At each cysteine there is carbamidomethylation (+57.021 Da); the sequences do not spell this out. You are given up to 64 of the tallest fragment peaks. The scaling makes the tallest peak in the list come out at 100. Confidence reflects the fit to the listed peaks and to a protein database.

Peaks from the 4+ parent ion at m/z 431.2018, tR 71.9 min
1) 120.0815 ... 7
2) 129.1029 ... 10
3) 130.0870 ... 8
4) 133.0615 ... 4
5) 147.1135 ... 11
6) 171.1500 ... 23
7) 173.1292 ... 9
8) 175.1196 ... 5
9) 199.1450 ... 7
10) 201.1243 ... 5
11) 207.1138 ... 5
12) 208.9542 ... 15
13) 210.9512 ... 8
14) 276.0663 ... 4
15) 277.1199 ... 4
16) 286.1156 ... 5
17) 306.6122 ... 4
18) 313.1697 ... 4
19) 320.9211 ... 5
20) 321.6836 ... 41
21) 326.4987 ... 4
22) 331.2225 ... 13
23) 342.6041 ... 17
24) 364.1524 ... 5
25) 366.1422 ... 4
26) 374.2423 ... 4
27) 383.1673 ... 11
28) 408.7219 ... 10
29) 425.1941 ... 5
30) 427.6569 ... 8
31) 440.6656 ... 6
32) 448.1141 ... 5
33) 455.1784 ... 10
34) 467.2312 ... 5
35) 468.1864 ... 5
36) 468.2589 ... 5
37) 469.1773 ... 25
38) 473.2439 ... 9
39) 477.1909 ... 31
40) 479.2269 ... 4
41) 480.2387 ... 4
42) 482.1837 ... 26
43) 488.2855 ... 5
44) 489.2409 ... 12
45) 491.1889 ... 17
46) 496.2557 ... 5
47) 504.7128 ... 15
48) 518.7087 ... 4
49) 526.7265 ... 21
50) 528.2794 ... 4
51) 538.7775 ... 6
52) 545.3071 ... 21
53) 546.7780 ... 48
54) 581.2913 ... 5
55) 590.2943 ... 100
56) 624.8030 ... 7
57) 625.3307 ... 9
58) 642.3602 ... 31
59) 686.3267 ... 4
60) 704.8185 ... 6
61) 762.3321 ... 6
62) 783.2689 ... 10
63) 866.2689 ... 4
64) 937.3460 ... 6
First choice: VVDCGDVPTVPGNNIK with a calcium ion in place of two protons (+37.947 Da) (unlocalised)
Posterior probability: 0.90
Neutral mass: 1720.778 Da
Peak annotations: 147.11 = y1, 374.24 = y3, 488.29 = y4, 545.31 = y5, 642.36 = y6, 321.68 = y6^2+, 624.80 = y12^2+, 704.82 = y13^2+, 762.33 = y14^2+, 199.15 = b2, 783.27 = b7, 129.10 = y1-H2O, 130.09 = y1-NH3, 528.28 = y5-NH3, 625.33 = y6-NH3, 313.17 = y6-NH3^2+, 171.15 = a2, 286.12 = internal-GNN, 383.17 = internal-PGNN, 496.26 = internal-PGNNI

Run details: The proteins had been digested by trypsin. Acquisition instrument: Q Exactive.